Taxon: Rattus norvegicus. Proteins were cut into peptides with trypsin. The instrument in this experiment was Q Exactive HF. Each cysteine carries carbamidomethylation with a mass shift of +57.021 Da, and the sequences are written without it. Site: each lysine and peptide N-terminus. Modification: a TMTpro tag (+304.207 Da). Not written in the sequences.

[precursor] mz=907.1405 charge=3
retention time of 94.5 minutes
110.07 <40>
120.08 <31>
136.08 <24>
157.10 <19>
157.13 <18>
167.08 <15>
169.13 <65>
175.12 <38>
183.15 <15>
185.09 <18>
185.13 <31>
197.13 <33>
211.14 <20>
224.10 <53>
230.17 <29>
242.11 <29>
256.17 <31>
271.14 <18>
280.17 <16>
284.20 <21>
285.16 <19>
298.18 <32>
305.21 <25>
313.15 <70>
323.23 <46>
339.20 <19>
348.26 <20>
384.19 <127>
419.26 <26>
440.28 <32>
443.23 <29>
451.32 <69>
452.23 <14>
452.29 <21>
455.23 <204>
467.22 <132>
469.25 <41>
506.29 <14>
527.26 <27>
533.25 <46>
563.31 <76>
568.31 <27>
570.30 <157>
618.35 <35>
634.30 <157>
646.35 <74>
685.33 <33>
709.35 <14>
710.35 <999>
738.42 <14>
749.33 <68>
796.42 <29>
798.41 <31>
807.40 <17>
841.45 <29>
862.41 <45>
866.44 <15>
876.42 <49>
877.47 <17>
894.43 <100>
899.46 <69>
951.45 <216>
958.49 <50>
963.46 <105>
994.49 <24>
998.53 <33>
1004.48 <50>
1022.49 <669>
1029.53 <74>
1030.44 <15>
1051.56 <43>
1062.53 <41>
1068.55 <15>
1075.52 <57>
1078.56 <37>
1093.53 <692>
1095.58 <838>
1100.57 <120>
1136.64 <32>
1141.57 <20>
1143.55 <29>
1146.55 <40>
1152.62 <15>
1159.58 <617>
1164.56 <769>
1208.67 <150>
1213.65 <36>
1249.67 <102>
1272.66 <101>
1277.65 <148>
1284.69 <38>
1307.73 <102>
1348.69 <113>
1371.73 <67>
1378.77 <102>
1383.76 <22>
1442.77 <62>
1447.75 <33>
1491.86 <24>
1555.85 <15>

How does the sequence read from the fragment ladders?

The precursor m/z of 907.1405 at charge 3+ translates to a neutral mass of 2718.400 Da.

Reading from the C-terminal end, the y series starts at water plus a proton (19.018):
y1 175.12: +156.10 = R
y ion 533.25: +358.13 = an unassigned stretch
y ion 634.30: +101.05 = T
y ion 749.33: +115.03 = D
y ion 862.41: +113.08 = L/I
y ion 963.46: +101.05 = T
y ion 1062.53: +99.07 = V
y ion 1159.58: +97.05 = P
y ion 1272.66: +113.08 = L/I
y ion 1371.73: +99.07 = V
y ion 1442.77: +71.04 = A
y ion 1555.85: +113.08 = L/I
Beyond the last y ion, up to the whole peptide (MH+): 1163.56 = an unassigned stretch

Beginning at a proton (1.007), read the b ions from the N-terminus:
b1 419.26: +418.25 = N with the terminal +304.21
b2 506.29: +87.03 = S
b3 563.31: +57.02 = G
b4 710.35: +147.04 = M(+15.99)
b5 807.40: +97.05 = P
b6 894.43: +87.03 = S
b7 951.45: +57.02 = G
b8 1022.49: +71.04 = A
b9 1093.53: +71.04 = A
b10 1164.56: +71.03 = A
b11 1277.65: +113.09 = L/I
b12 1348.69: +71.04 = A
b13 1447.75: +99.06 = V

Together the steps give NSGM[Oxidation]PSGAAALAVLPVTLDT<358.13>R, with each open stretch written as its mass. Leu and Ile weigh the same, so both are written L.

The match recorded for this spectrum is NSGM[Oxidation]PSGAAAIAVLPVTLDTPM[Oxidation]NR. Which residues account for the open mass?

The gap of 358.13 is PM[Oxidation]N, calculated 358.131.
Total: 2718.401 Da calculated, 2718.400 Da from the precursor.

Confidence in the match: almost certain, 99%
Fragment ions:
mz,ion
175.12,y1+
533.25,y4+
634.30,y5+
749.33,y6+
862.41,y7+
963.46,y8+
1062.53,y9+
1159.58,y10+
1272.66,y11+
1371.73,y12+
1442.77,y13+
1555.85,y14+
419.26,b1+
506.29,b2+
563.31,b3+
710.35,b4+
807.40,b5+
894.43,b6+
951.45,b7+
1022.49,b8+
1093.53,b9+
1164.56,b10+
1277.65,b11+
1348.69,b12+
1447.75,b13+
469.25,y4-CH4SO+
570.30,y5-CH4SO+
685.33,y6-CH4SO+
798.41,y7-CH4SO+
899.46,y8-CH4SO+
998.53,y9-CH4SO+
1095.58,y10-CH4SO+
1141.57,y10-H2O+
1208.67,y11-CH4SO+
1307.73,y12-CH4SO+
1378.77,y13-CH4SO+
1491.86,y14-CH4SO+
646.35,b4-CH4SO+
876.42,b6-H2O+
958.49,b8-CH4SO+
1004.48,b8-H2O+
1029.53,b9-CH4SO+
1075.52,b9-H2O+
1100.57,b10-CH4SO+
1146.55,b10-H2O+
1213.65,b11-CH4SO+
1284.69,b12-CH4SO+
1383.76,b13-CH4SO+
866.44,a6+
994.49,a8+
157.10,internal PS-CO
157.13,internal AI-CO
167.08,internal PS-H2O
169.13,internal PV-CO
183.15,internal LP-CO
185.09,internal PS
185.13,internal AI
197.13,internal PV
211.14,internal LP
224.10,internal PSG-H2O
242.11,internal PSG
256.17,internal AAI
271.14,internal GAAA
280.17,internal PVT-H2O
284.20,internal IAV
298.18,internal PVT
313.15,internal PSGA
384.19,internal PSGAA
455.23,internal PSGAAA
305.21,cleaved tag